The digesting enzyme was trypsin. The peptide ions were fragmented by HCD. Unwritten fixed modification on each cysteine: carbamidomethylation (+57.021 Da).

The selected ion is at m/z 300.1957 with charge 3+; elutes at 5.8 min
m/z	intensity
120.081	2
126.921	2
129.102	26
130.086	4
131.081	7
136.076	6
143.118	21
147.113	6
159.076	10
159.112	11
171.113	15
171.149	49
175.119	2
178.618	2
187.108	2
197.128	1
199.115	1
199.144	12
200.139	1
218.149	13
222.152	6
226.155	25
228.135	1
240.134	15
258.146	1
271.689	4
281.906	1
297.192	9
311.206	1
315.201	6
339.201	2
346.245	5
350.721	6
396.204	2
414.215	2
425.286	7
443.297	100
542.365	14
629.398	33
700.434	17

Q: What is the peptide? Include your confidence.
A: VVASVPKAK
Est. probability: 99%
Competing matches: -

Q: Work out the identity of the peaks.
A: y(1)-H2O = 129.102; y(1)-NH3 = 130.086; internal-AS-CO = 131.081; internal-VA-CO = 143.118; y(1) = 147.113; internal-AS = 159.076; internal-SV-CO = 159.112; internal-VA = 171.113; a(2) = 171.149; internal-SV = 187.108; internal-VP = 197.128; b(2) = 199.144; y(2)-H2O = 200.139; y(2) = 218.149; y(4)++ = 222.152; internal-PK = 226.155; internal-VAS-H2O = 240.134; internal-VAS = 258.146; y(5)++ = 271.689; internal-PKA = 297.192; y(6)++ = 315.201; b(4)-H2O = 339.201; y(3) = 346.245; y(7)++ = 350.721; y(4)-H2O = 425.286; y(4) = 443.297; y(5) = 542.365; y(6) = 629.398; y(7) = 700.434

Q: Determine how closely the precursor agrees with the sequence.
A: Calculation gives m/z 300.1955, hence an error of +0.6 ppm.

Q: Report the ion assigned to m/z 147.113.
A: m/z 147.113, ion y(1), the last residue (K), charge 1+.

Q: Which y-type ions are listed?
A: y1, y2, y3, y4, y5, y6 and y7.

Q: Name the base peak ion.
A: m/z 443.297 is y(4): the last 4 residues (PKAK), charge 1+.